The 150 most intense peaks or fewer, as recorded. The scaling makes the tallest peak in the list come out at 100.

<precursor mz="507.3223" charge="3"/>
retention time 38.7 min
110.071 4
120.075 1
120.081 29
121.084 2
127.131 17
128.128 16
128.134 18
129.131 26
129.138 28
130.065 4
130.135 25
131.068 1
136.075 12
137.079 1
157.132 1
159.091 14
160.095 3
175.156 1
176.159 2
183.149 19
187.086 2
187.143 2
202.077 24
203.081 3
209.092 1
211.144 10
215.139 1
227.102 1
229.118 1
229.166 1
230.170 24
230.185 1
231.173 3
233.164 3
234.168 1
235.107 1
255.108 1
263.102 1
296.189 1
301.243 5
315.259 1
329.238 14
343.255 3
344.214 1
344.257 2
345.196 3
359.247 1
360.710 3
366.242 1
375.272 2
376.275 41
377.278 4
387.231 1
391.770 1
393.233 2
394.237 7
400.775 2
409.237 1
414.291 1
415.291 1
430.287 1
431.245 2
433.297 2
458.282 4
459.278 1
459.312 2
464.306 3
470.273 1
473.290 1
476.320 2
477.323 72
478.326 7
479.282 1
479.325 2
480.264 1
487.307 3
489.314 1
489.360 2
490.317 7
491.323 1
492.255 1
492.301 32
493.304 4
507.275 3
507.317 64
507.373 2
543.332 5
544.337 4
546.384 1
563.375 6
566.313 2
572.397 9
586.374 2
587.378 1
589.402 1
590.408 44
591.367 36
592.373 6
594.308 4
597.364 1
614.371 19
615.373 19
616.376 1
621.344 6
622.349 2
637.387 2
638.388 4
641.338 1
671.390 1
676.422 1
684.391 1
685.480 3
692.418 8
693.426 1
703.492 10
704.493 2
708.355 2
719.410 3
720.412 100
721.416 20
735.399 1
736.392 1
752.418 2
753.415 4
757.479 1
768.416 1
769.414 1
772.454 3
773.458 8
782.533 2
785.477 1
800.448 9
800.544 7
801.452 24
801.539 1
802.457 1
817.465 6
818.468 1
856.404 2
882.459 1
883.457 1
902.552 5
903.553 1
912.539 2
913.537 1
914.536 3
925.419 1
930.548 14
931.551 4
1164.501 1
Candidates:
  (tmt)-VYVEPLLTK(tmt)	near certain, 99%
Modified residues: a TMT 6/10/11-plex tag on the N-terminus and a TMT 6/10/11-plex tag on K9
Elemental formula: C67[13C]8H124N12[15N]2O18
Precursor error: +1.6 ppm
Share of listed intensity explained: 70%
Backbone bonds with an ion: 8 of 8
Observed mass: 1518.945 Da
Residues whose order the peaks leave open: none
Fragment assignments: 376.275: y1 | 477.323: y2 | 590.408: y3 | 703.492: y4 | 800.544: y5 | 400.775: y5^2 | 329.238: b1 | 492.301: b2 | 591.367: b3 | 720.412: b4 | 817.465: b5 | 930.548: b6 | 359.247: y1-NH3 | 459.312: y2-H2O | 572.397: y3-H2O | 685.480: y4-H2O | 782.533: y5-H2O | 391.770: y5-H2O^2 | 912.539: b6-H2O | 301.243: a1 | 464.306: a2 | 563.375: a3 | 692.418: a4 | 902.552: a6 | 507.317: precursor^3 | 183.149: internal-PL-CO | 187.143: internal-LT-CO | 209.092: internal-EP-H2O | 211.144: internal-PL | 215.139: internal-LT | 227.102: internal-EP | 229.118: internal-VE | 136.075: Imm-Y | 230.170: whole tag | 127.131: tag reporter | 128.128: tag reporter | 128.134: tag reporter | 129.131: tag reporter | 129.138: tag reporter | 130.135: tag reporter | 137.079: Imm-Y M+1 | 231.173: whole tag M+1 | 377.278: y1 M+1 | 478.326: y2 M+1 | 479.325: y2 M+2 | 493.304: b2 M+1 | 592.373: b3 M+1 | 693.426: a4 M+1 | 704.493: y4 M+1 | 721.416: b4 M+1 | 818.468: b5 M+1 | 903.553: a6 M+1 | 913.537: b6-H2O M+1 | 931.551: b6 M+1

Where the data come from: Species: Chryseobacterium sp. P567. Recorded for this sample: strain: WX1; material: cells; time: 24 h; medium: doxycycline degradation medium. Digestion was done with trypsin. Spectra were acquired by HCD fragmentation; the instrument was Orbitrap Exploris 480.